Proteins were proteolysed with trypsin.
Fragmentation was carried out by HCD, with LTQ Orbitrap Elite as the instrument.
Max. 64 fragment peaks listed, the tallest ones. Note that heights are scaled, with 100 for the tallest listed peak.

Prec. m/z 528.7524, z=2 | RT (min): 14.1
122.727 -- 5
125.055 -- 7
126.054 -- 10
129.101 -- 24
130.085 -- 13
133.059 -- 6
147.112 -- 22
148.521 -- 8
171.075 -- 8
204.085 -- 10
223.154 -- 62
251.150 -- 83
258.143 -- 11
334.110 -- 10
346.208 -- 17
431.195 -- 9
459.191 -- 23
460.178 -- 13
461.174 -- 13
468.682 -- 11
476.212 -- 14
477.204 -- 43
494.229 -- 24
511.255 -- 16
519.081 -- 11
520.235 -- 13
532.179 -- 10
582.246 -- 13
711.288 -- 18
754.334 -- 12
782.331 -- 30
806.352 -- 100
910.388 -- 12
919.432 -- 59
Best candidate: HLSEDEAQK, 99%
Modifications: none; Calculated mass: 1055.4884 Da; Precursor mass error: +1.8 ppm; Bond coverage: 6 of 8; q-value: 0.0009; Residues the ladder does not order: S3-D5
Interpreted peaks: 147.112 is y1, 346.208 is y3, 806.352 is y7, 919.432 is y8, 251.150 is b2, 582.246 is b5, 711.288 is b6, 782.331 is b7, 910.388 is b8, 129.101 is y1-18, 130.085 is y1-17, 258.143 is y2-17, 223.154 is a2, 754.334 is a7, 520.235 is prec-17^2